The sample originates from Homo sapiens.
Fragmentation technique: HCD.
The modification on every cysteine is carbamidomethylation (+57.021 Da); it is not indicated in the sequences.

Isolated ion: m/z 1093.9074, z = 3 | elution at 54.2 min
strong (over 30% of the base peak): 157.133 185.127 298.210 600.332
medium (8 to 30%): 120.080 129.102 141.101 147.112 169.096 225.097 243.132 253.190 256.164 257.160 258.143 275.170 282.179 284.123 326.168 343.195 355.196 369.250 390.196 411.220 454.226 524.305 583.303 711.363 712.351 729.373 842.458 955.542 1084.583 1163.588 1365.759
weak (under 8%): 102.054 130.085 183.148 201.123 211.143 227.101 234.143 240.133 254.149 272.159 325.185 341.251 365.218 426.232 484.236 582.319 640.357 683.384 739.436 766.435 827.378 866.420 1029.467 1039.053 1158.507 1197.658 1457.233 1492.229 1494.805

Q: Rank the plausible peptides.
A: IAIASTTVETTDPEKEVEPALELLEPIDQK, 99%

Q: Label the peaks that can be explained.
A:
| m/z | ion |
|---|---|
| 102.054 | immonium E |
| 129.102 | y1-H2O |
| 130.085 | y1-NH3 |
| 141.101 | internal PA-CO |
| 147.112 | y1 |
| 157.133 | a2 |
| 169.096 | internal PA |
| 183.148 | internal PI-CO |
| 185.127 | b2 |
| 201.123 | internal TV |
| 211.143 | internal PI |
| 227.101 | internal PE |
| 243.132 | internal LE |
| 254.149 | internal IAS-H2O |
| 256.164 | internal AIA |
| 257.160 | y2-H2O |
| 258.143 | y2-NH3 |
| 272.159 | internal IAS |
| 275.170 | y2 |
| 282.179 | internal PAL |
| 298.210 | b3 |
| 326.168 | internal VEP |
| 341.251 | a4 |
| 343.195 | internal AIAS |
| 355.196 | internal PEK |
| 369.250 | b4 |
| 390.196 | y3 |
| 411.220 | internal EPAL |
| 454.226 | internal PIDQ |
| 484.236 | internal PEKE |
| 524.305 | internal PALEL |
| 582.319 | y5-H2O |
| 583.303 | y5-NH3 |
| 600.332 | y5 |
| 640.357 | b7-H2O |
| 683.384 | y12^2 |
| 711.363 | y6-H2O |
| 712.351 | y6-NH3 |
| 729.373 | y6 |
| 739.436 | b8-H2O |
| 842.458 | y7 |
| 955.542 | y8 |
| 1039.053 | y18^2 |
| 1084.583 | y9 |
| 1197.658 | y10 |
| 1365.759 | y12 |
| 1494.805 | y13 |

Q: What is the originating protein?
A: Rab GDP dissociation inhibitor alpha (GDI1, P31150), residues 350 to 379.